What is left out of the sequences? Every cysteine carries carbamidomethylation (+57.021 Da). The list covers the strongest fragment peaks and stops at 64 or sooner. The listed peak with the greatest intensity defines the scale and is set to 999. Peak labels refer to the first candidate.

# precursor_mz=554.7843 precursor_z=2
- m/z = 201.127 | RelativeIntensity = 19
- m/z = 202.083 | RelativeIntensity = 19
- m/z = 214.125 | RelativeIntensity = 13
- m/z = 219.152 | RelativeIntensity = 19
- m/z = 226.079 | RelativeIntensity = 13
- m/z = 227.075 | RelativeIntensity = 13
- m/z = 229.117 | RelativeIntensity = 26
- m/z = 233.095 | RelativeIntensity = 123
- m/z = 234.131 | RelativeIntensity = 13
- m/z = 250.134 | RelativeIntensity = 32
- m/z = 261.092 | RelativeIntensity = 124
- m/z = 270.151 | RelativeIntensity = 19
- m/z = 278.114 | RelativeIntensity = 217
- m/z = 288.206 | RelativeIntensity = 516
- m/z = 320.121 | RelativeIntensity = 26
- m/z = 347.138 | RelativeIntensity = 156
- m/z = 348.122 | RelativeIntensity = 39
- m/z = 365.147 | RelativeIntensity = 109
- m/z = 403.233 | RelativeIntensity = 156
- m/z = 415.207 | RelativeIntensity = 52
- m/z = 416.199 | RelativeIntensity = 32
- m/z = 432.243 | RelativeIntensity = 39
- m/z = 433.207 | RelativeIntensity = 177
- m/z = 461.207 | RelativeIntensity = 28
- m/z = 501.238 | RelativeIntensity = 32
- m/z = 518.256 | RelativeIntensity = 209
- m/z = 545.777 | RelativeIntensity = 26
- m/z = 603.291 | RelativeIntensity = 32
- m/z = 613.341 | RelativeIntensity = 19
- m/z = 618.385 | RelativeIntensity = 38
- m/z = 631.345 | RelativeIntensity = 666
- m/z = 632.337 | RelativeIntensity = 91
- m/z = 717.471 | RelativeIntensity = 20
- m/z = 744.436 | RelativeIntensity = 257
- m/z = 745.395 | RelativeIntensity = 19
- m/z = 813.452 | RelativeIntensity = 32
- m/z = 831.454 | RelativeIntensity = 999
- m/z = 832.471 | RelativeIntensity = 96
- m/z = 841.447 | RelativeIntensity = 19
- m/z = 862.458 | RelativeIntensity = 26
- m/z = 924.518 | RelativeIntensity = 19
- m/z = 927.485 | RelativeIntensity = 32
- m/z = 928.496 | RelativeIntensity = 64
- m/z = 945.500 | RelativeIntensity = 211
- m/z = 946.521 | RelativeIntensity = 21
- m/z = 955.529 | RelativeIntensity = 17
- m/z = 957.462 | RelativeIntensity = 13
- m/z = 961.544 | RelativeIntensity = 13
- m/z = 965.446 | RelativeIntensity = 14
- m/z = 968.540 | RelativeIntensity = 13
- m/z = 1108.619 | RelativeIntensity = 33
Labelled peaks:
288.206 y2+
403.233 y3+
518.256 y4+
631.345 y5+
744.436 y6+
831.454 y7+
945.500 y8+
278.114 b2+
365.147 b3+
501.238 y4-NH3+
613.341 y5-H2O+
813.452 y7-H2O+
927.485 y8-H2O+
261.092 b2-NH3+
347.138 b3-H2O+
348.122 b3-NH3+
461.207 b4-NH3+
545.777 prec-H2O++
202.083 int(NS)
Ranking:
1. YNSILDDLR (prob. 99%)
Modified residues: none; Mass error: -1.8 ppm; Share of listed intensity explained: 77%; Backbone bonds with an ion: 7 of 8; Precursor neutral mass: 1107.554 Da; Order not fixed by the main ion series: L8-R9

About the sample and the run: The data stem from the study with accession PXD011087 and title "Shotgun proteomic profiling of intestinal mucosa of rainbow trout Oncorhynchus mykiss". Species of origin: Oncorhynchus mykiss. Sample details: material: posterior intestinal mucosa; treatment: mock exposure (sterile tryptic soya broth); time: 3 days post exposure; extract: FASP tryptic digest. Digestion: trypsin. Mass spectrometer used: TripleTOF 5600.